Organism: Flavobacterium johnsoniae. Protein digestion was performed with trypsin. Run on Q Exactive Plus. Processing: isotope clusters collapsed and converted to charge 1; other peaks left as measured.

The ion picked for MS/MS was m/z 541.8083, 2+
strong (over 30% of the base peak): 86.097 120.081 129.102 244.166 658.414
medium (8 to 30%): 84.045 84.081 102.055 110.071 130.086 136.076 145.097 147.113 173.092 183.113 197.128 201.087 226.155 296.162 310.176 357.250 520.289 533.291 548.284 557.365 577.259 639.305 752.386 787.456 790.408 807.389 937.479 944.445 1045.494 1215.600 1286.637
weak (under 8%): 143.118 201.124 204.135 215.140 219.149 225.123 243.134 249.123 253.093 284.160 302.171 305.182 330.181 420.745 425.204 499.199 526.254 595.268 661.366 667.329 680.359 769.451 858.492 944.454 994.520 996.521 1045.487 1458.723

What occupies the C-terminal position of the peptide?
K, that is, lysine.

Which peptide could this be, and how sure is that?
[-17.0265]-QIAETSILPK (prob. 0.99)

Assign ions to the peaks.
Imm-L/I = 86.097; y2 = 244.166; y6 = 658.414; y1-18 = 129.102; y1 = 147.113; int(AE) = 201.087; Imm-E = 102.055; a2 = 197.128; Imm-K-17 = 84.081; int(AE-28) = 173.092; y3 = 357.250; y5 = 557.365; a1 = 84.045; y1-17 = 130.086; y7 = 787.456; b3 = 296.162; int(SI-18) = 183.113; y2-18 = 226.155; precursor-17^2+ = 533.291; int(SI) = 201.124; int(TSI) = 302.171; b4 = 425.204; int(TSI-18) = 284.160; y8-18^2+ = 420.745; b2 = 225.123; y7-18 = 769.451; b6-18 = 595.268; b5 = 526.254; y8 = 858.492

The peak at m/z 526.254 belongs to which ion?
The peak at m/z 526.254 is b5: the first 5 residues (QIAET), charge 1+.

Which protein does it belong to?
6-phosphogluconolactonase (SAMN05444388_105195, A0A1M5P155), residues 252 to 261.